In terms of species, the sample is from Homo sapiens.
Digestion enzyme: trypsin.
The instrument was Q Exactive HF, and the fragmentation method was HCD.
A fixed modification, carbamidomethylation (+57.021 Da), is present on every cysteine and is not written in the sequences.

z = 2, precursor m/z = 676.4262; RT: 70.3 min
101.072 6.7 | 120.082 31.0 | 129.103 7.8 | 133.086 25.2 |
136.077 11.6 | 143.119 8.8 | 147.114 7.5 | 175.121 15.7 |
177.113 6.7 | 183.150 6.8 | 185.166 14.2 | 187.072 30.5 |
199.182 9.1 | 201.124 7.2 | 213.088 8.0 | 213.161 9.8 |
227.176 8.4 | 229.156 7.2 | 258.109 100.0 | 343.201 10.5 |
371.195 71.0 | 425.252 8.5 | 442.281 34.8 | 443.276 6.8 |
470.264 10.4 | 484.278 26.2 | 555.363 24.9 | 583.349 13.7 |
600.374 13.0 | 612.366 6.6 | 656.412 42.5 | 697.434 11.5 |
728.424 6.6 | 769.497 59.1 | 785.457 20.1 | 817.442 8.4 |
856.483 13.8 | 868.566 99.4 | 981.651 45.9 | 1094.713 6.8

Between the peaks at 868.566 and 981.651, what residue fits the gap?
A difference of 113.085 is observed; it matches leucine or isoleucine (L/I), residue mass 113.084.

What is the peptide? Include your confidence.
DAALIVITLPIGR (99%)

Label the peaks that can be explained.
175.121 y1 | 185.166 internal IV-CO | 187.072 b2 | 199.182 internal LI-CO | 213.161 internal IV | 227.176 internal LI | 258.109 b3 | 343.201 a4 | 371.195 b4 | 425.252 y4-NH3 | 442.281 y4 | 484.278 b5 | 555.363 y5 | 583.349 b6 | 656.412 y6 | 769.497 y7 | 868.566 y8 | 981.651 y9

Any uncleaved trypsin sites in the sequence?
No missed sites.

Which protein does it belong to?
Solute carrier family 12 member 3 (SLC12A3, P55017), residues 969 to 981.